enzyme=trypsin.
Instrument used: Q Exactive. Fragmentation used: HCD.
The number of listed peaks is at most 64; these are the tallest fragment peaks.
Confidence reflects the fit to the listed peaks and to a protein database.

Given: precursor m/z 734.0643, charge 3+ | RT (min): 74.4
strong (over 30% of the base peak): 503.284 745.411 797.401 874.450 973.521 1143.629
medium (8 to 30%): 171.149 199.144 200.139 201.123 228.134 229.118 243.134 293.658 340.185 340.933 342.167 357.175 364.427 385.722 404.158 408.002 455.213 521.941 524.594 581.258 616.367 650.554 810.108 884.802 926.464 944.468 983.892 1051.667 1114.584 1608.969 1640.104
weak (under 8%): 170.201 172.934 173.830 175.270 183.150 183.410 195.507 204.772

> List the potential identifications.
VVSGPLEN(+0.98)FIGIVEEINLEK
Confidence: 0.95

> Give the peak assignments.
a2 = 171.149, b2 = 199.144, internal IN-CO = 200.139, internal VE-CO = 201.123, internal IN = 228.134, internal VE = 229.118, internal LE = 243.134, internal PLE = 340.185, internal EIN = 357.175, internal PLEN(+0.98) = 455.213, y4 = 503.284, y5 = 616.367, y6 = 745.411, b8 = 797.401, y7 = 874.450, b9-H2O = 926.464, b9 = 944.468, y8 = 973.521, b11 = 1114.584, y10 = 1143.629